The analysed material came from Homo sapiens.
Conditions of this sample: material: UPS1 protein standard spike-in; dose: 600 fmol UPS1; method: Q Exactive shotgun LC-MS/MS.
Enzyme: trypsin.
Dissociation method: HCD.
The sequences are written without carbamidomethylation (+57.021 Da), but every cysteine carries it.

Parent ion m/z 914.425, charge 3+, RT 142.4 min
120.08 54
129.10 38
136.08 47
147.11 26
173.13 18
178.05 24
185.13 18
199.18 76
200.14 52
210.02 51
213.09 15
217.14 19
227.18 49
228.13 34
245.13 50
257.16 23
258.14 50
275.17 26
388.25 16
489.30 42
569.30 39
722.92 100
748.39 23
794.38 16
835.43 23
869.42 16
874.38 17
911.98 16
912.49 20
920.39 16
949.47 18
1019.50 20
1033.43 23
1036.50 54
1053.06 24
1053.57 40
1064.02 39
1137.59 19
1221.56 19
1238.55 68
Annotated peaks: 147.11 is y1; 275.17 is y2; 388.25 is y3; 489.30 is y4; 748.39 is y6; 835.43 is y7; 949.47 is y8; 1036.50 is y9; 1238.55 is y11; 227.18 is b2; 1033.43 is b9; 129.10 is y1-18; 257.16 is y2-18; 258.14 is y2-17; 1019.50 is y9-17; 1221.56 is y11-17; 199.18 is a2; 185.13 is internal-AL; 200.14 is internal-NL-28; 228.13 is internal-NL; 120.08 is immonium F
Possible sequences:
#1 LLEDGEDFNLGDALDSSNSMQTIQK at M+1 - 0.90
Chemical formula: C114H182N30O46S; Monoisotopic mass: 2739.2545 Da; Intensity explained: 56%; Bond coverage: 11 of 24; Protein match: Keratin, type I cytoskeletal 18 (KRT18, P05783); Neutral mass: 2740.253 Da (M+1 peak); Stretches of unproven order: E3-N9, L10-L14, D15-S16, M20-Q21